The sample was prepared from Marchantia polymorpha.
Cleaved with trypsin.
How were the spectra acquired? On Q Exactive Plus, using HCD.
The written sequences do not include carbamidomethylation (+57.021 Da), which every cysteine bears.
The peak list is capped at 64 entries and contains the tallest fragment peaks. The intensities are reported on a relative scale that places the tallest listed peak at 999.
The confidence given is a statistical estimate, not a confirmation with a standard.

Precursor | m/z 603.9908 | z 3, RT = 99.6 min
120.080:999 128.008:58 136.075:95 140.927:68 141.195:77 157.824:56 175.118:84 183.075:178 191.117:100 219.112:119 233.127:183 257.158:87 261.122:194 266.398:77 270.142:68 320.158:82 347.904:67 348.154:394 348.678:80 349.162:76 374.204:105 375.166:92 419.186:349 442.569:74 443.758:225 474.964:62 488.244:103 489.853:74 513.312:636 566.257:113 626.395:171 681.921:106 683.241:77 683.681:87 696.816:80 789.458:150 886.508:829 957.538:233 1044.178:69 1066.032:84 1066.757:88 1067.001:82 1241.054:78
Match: [+42.0106]-SAFAFSSIAPYLPLQR (99%)
PTMs: acetylation on the N-terminus; Formula: C86H128N20O23; Calculated monoisotopic mass: 1808.9461 Da; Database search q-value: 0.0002
Ions assigned:
ion	m/z
immonium F	120.080
immonium Y	136.075
y1+	175.118
b2-H2O+	183.075
internal AF-CO	191.117
internal AF	219.112
internal PY-CO	233.127
y4++	257.158
internal PY	261.122
a3+	320.158
b3+	348.154
internal PYL	374.204
b4+	419.186
y7++	443.758
y4+	513.312
b5+	566.257
y5+	626.395
y6+	789.458
y7+	886.508
y8+	957.538